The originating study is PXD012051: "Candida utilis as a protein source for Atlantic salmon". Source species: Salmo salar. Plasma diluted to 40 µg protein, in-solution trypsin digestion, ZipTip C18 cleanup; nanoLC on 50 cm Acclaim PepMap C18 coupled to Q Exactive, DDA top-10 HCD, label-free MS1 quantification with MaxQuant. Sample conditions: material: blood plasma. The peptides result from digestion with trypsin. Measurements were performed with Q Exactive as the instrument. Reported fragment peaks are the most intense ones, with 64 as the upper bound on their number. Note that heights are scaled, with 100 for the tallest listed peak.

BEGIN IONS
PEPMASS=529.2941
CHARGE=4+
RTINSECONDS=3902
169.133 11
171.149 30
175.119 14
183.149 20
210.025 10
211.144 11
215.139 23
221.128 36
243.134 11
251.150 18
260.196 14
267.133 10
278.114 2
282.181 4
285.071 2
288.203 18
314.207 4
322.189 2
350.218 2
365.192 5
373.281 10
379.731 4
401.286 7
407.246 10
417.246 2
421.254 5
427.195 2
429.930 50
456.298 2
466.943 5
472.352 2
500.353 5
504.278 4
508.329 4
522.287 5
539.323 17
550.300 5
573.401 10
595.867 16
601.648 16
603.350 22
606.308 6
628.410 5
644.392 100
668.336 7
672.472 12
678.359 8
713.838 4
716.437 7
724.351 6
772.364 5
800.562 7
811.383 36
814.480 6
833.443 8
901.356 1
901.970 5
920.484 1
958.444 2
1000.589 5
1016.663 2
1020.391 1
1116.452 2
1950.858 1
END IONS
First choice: VVIHNYDEESQKVTVLLK
Match probability: 0.99
PTMs: none
Elemental formula: C95H156N24O30
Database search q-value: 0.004
Species: Salmo salar
Measured neutral mass: 2113.147 Da
Residues the ladder does not order: V1-I3, N5-E9, S10-Q11, L17-K18
Assignments: y2 = 260.20, y3 = 373.28, y4 = 472.35, y5 = 573.40, y6 = 672.47, y7 = 800.56, y9^2 = 508.33, y14^2 = 833.44, y15^2 = 901.97, y15^3 = 601.65, y8-17^2 = 456.30, a2 = 171.15